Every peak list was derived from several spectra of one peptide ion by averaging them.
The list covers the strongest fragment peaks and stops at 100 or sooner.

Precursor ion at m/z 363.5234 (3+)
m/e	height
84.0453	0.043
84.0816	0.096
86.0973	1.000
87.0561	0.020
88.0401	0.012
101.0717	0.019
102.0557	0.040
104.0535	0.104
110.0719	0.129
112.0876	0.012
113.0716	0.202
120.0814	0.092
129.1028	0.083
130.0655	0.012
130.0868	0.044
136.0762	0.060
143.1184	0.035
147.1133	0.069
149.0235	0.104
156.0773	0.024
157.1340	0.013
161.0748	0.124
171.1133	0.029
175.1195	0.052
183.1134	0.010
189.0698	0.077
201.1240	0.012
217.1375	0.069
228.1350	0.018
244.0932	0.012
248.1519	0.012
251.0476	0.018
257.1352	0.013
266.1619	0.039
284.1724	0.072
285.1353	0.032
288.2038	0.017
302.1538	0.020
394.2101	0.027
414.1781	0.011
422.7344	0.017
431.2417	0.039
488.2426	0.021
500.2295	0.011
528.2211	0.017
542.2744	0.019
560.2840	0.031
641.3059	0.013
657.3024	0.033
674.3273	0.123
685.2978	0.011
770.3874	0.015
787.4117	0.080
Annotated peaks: 147.1133 (y1 +K); 284.1724 (y2 +H); 431.2417 (y3 +F); 560.2840 (y4 +E); 674.3273 (y5 +N); 787.4117 (y6 +I); 394.2101 (y6++); 488.2426 (y8++ +GM); 171.1133 (b2 +LG); 302.1538 (b3 +M); 129.1028 (y1-H2O); 130.0868 (y1-NH3); 266.1619 (y2-H2O); 542.2744 (y4-H2O); 657.3024 (y5-NH3); 770.3874 (y6-NH3); 143.1184 (a2); 161.0748 (int(GM-CO)); 189.0698 (int(GM)); 228.1350 (int(IN)); 244.0932 (int(NE)); 285.1353 (int(FH)); 414.1781 (int(EFH)); 528.2211 (int(NEFH)); 84.0453 (imm(E-H2O)); 84.0816 (imm(K-NH3)); 86.0973 (imm(L/I)); 87.0561 (imm(N)); 102.0557 (imm(E)); 104.0535 (imm(M)); 110.0719 (imm(H)); 120.0814 (imm(F))
Possible sequences:
  LGMINEFHK (almost certain)
PTMs: none
Theoretical neutral mass: 1087.5485 Da
Source protein: [Ribosomal protein uS5]-alanine N-acetyltransferase (rimJ, P0A948)
Position in protein: 63-71

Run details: Sample from Escherichia coli. Ion dissociation was performed by HCD.